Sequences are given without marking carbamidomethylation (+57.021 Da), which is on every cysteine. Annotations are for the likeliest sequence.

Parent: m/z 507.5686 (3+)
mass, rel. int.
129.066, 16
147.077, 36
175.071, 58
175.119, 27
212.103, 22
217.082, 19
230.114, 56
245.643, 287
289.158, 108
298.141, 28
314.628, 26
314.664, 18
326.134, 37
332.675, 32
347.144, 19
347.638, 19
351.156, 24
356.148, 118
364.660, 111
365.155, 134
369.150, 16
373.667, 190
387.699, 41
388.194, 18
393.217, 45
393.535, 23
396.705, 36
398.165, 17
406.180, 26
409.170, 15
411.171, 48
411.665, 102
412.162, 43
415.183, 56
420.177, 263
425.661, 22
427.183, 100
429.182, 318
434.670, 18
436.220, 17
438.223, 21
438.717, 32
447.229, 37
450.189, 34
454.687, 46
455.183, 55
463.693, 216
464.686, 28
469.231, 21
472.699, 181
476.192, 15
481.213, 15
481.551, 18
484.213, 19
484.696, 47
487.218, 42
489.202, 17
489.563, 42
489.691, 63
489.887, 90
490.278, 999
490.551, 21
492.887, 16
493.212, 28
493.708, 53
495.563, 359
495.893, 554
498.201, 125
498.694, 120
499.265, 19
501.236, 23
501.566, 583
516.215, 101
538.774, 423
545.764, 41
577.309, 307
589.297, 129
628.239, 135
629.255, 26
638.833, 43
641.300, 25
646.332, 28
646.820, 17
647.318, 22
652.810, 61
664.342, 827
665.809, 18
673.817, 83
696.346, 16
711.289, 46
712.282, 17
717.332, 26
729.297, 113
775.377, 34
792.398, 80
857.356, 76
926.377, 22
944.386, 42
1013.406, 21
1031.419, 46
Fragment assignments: 175.119: y1 +R, 490.278: y4 +PFA, 245.643: y4(2+), 577.309: y5 +S, 289.158: y5(2+), 664.342: y6 +S, 332.675: y6(2+), 792.398: y7 +Q, 396.705: y7(2+), 447.229: y8(2+) +T, 673.817: y12(2+), 717.332: y13(2+) +S, 175.071: b2 +SS, 369.150: b4 +GH, 314.628: b6(2+) +MQ, 729.297: b7 +T, 365.155: b7(2+), 857.356: b8 +Q, 429.182: b8(2+), 944.386: b9 +S, 472.699: b9(2+), 1031.419: b10 +S, 516.215: b10(2+), 646.332: y6-H2O, 647.318: y6-NH3, 775.377: y7-NH3, 387.699: y7-H2O(2+), 388.194: y7-NH3(2+), 438.223: y8-H2O(2+), 438.717: y8-NH3(2+), 711.289: b7-H2O, 356.148: b7-H2O(2+), 420.177: b8-H2O(2+), 926.377: b9-H2O, 463.693: b9-H2O(2+), 1013.406: b10-H2O, 147.077: a2, 501.566: parent-H2O(3+), 212.103: internal-QT-H2O, 230.114: internal-QT
Potential peptides:
1. SSGHMQTQSSPFAR (confidence 0.99)
Modifications: none
Chemical formula: C62H97N21O22S
Error: +0.1 ppm
Matched intensity: 59%
Cleavages seen: 9 of 13
Residues the ladder does not order: G3-H4, M5-Q6, P11-A13

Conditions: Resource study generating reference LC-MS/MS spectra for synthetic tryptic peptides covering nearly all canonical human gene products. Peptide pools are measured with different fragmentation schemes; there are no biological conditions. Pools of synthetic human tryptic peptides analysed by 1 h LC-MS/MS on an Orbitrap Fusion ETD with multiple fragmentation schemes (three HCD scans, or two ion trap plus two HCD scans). Sample conditions: run type: standard. Precursors were fragmented using HCD. Sample: chemically synthesised peptides.